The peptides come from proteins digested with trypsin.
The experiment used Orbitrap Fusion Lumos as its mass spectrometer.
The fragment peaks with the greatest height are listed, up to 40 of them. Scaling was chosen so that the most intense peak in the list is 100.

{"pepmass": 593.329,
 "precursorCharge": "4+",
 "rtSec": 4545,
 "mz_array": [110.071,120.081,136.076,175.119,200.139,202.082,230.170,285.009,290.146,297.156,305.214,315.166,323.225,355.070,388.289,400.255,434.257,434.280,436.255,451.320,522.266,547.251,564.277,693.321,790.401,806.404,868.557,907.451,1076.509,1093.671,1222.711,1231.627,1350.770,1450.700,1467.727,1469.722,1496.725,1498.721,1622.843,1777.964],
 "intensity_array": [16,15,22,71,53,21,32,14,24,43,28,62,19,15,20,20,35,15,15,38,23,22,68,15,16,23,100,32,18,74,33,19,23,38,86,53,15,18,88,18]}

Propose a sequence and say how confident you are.
[+304.2071]-MK[+304.2071]PQEQLTLEPYER (99%)

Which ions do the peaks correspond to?
immonium Y = 136.076; y1 = 175.119; cleaved tag = 305.214; b1 = 436.255; y4-NH3 = 547.251; y4 = 564.277; y5 = 693.321; y6 = 806.404; b2 = 868.557; y7 = 907.451; b4 = 1093.671; b5 = 1222.711; b6 = 1350.770

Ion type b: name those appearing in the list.
b1, b2, b4, b5 and b6.

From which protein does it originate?
rRNA 2'-O-methyltransferase fibrillarin (Fbl, P35550), residues 297 to 310.

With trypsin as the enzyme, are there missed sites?
No.

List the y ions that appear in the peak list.
y1, y4, y5, y6 and y7.